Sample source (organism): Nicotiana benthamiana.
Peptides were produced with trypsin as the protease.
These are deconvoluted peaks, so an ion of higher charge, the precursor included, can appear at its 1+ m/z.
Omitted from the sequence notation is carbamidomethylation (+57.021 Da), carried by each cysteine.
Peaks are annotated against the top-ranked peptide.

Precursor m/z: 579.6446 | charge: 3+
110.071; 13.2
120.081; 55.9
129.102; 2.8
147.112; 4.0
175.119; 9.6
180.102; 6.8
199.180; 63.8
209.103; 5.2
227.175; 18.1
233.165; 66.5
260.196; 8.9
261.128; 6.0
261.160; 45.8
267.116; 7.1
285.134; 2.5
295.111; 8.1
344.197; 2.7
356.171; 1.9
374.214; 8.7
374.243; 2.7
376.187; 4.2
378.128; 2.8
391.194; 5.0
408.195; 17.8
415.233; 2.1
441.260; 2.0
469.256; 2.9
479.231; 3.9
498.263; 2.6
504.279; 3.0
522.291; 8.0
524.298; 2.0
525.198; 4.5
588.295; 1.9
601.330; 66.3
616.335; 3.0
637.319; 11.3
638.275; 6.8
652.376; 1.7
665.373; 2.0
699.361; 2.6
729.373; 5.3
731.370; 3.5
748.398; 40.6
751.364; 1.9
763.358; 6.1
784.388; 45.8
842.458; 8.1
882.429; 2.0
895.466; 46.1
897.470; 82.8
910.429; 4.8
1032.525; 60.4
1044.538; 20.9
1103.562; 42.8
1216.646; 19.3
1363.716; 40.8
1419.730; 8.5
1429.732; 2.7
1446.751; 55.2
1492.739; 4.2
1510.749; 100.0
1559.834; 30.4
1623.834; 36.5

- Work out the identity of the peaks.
  175.119 -> y1, 391.194 -> y3, 504.279 -> y4, 601.330 -> y5, 748.398 -> y6, 895.466 -> y7, 1032.525 -> y8, 1103.562 -> y9, 1216.646 -> y10, 1363.716 -> y11, 1510.749 -> y12, 1623.834 -> y13, 227.175 -> b2, 374.214 -> b3, 842.458 -> b7, 731.370 -> y6-NH3, 1446.751 -> y12-CH4SO, 1492.739 -> y12-H2O, 1559.834 -> y13-CH4SO, 199.180 -> a2, 209.103 -> int. AH, 233.165 -> int. FL-CO, 261.128 -> int. IM[Oxidation], 261.160 -> int. FL, 267.116 -> int. M[Oxidation]F-CO, 285.134 -> int. HF, 295.111 -> int. M[Oxidation]F, 356.171 -> int. AHF, 408.195 -> int. IM[Oxidation]F, 469.256 -> int. FLAH, 479.231 -> int. M[Oxidation]FLA, 110.071 -> H immonium, 120.081 -> F immonium

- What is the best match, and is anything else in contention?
  IIM[Oxidation]FLAHFFPLSER
Conf.: 99%

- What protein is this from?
  THO complex subunit 1 isoform X1 (LOC104222030, A0A1U7VUG1, Nicotiana sylvestris), residues 168 to 181; number of other genes with the same peptide: 3.